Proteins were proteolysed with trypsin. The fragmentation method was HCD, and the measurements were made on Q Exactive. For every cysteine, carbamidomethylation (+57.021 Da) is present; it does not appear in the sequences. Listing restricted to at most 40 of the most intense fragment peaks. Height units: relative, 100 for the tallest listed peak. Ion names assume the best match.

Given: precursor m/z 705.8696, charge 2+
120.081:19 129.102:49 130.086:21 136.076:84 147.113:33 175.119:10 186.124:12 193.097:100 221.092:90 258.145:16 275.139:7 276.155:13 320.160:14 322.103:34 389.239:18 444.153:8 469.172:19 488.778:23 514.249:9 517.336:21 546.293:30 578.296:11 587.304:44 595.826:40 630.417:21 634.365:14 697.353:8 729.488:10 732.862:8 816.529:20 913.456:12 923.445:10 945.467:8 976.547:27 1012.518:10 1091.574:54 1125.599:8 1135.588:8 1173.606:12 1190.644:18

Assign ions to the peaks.
y1+ +K at 147.113 | y2+ +E at 276.155 | y3+ +L at 389.239 | y4+ +K at 517.336 | y5+ +L at 630.417 | y6+ +V at 729.488 | y8+ +CS at 976.547 | y8++ at 488.778 | y9+ +D at 1091.574 | y9++ at 546.293 | y10+ +V at 1190.644 | y10++ at 595.826 | b2+ +GY at 221.092 | b3+ +V at 320.160 | b10+ at 1135.588 | y1-H2O+ at 129.102 | y1-NH3+ at 130.086 | y2-H2O+ at 258.145 | y10-NH3+ at 1173.606 | a2+ at 193.097 | parent-NH3++ at 697.353 | immonium Y at 136.076

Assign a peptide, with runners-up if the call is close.
GYVDCSVLKLEK (confidence 0.99)